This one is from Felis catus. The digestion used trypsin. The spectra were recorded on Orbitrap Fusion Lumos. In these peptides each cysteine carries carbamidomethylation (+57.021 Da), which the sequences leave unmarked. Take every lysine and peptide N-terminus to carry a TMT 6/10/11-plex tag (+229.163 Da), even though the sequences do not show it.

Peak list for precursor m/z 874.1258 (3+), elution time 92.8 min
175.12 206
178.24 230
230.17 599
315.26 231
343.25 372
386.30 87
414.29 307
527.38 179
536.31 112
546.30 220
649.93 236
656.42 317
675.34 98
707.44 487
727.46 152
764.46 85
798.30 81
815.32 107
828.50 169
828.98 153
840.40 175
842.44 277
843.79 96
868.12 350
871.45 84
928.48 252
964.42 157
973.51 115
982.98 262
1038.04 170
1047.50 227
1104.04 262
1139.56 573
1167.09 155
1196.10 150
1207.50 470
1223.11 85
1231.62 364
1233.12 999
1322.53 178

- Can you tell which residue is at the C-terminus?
  R = arginine.

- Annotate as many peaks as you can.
  175.12 [y1] | 230.17 [tag ion] | 315.26 [a1] | 343.25 [b1] | 386.30 [a2] | 414.29 [b2] | 527.38 [b3] | 546.30 [y6] | 649.93 [b8++] | 656.42 [b4] | 675.34 [y7] | 707.44 [b9++] | 727.46 [b5] | 764.46 [b10++] | 828.50 [b6] | 828.98 [b11++] | 840.40 [y13++] | 868.12 [prec-H2O+++] | 964.42 [y9] | 973.51 [b13++] | 982.98 [y16++] | 1038.04 [b14++] | 1047.50 [y17++] | 1104.04 [y18++] | 1139.56 [y19++] | 1167.09 [b18++] | 1207.50 [y11] | 1322.53 [y12]

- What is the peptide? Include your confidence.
  LALEATIKDNECEEGSGGIR
Chance of being right: 99%
Other possibilities: -

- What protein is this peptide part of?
  Solute carrier family 12 member 1 (SLC12A1, A0ABI7XXG8), residues 872 to 891.

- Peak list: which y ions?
  y1, y6, y7, y9, y11, y12, y13, y16, y17, y18 and y19.

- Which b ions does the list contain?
  b1, b2, b3, b4, b5, b6, b8, b9, b10, b11, b13, b14 and b18.